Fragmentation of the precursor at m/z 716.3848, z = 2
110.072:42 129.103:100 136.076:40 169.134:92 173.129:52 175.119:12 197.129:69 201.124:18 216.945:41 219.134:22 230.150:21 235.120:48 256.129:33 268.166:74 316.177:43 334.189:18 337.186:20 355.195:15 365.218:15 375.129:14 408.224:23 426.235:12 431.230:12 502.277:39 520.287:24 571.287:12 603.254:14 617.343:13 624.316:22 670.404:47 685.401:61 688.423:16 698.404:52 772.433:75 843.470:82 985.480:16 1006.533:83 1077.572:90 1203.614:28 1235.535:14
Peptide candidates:
1. SAPVAYASPATAVAR	high, 99%
Chemical formula: C63H102N18O20
Error: +2.3 ppm
Cleavages seen: 7 of 14
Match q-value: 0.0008
Protein: Larval cuticle protein A2B (HERILL_LOCUS7067, A0A7R8UNM4)
Residues: 150-164
Protein's organism: Hermetia illucens
Precursor neutral mass: 1430.755 Da
Ions assigned: {"175.119": "y1", "685.401": "y7", "772.433": "y8", "843.470": "y9", "1006.533": "y10", "1077.572": "y11", "256.129": "b3", "355.195": "b4", "426.235": "b5", "337.186": "b4-H2O", "408.224": "b5-H2O", "571.287": "b6-H2O", "268.166": "APV internal", "431.230": "PVAY internal", "136.076": "Y immonium"}

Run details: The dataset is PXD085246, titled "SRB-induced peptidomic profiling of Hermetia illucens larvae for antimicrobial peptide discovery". The sample was obtained from Hermetia illucens. Sample conditions: material: whole larvae; time: fifth-instar larvae, 24 h after challenge; treatment: untreated control; extract: 8 M urea lysate, ultrafiltration filtrate (peptides). Data were acquired on peptides that had not been treated with a protease. Peptides were fragmented with HCD and the spectra were recorded on Q Exactive HF-X.